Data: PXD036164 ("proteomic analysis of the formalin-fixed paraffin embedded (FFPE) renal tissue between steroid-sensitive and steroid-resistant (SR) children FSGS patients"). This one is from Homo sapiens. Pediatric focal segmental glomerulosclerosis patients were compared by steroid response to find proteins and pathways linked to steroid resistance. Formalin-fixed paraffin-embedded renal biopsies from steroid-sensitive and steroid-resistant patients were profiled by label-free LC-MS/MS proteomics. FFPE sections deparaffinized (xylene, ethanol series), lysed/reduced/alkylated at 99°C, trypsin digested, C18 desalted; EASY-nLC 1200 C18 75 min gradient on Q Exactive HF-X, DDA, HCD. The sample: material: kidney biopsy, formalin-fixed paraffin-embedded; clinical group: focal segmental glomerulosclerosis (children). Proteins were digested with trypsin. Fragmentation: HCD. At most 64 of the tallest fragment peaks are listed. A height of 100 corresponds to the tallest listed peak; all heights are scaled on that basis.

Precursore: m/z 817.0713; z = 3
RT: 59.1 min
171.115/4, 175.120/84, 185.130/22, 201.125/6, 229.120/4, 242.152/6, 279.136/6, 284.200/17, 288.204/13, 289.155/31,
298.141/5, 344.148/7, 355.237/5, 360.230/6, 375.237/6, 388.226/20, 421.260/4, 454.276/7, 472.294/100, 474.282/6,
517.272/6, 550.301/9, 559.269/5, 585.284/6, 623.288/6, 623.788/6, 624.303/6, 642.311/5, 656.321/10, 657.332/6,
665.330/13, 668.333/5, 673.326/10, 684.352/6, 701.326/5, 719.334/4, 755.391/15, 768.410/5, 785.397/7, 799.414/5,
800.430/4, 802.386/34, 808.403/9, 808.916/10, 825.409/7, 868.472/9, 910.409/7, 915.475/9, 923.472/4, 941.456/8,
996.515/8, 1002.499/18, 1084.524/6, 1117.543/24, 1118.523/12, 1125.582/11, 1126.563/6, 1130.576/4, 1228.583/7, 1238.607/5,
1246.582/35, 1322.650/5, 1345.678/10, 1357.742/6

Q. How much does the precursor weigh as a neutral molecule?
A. In daltons, 2448.192, from (m/z − 1.00728) × 3.

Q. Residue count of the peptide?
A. Number of residues: 23.

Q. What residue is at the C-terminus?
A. That is arginine (R).

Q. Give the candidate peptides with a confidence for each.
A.
  AIVAGDEVIQEVDTVASEC[Trioxidation]PSLR - 0.90

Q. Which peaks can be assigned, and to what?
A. VA internal 171.12; y1 175.12; b2 185.13; TV internal 201.13; EV internal 229.12; IQ internal 242.15; b3 284.20; y2 288.20; DEV internal 344.15; b4 355.24; y3 375.24; y4-H2O 454.28; y4 472.29; y5 623.29; b7 656.32; b8 755.39; b9 868.47; y8 910.41; b11 1125.58; b13-NH3 1322.65

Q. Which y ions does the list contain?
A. y1, y2, y3, y4, y5 and y8.

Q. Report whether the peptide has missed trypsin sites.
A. Missed cleavages: none.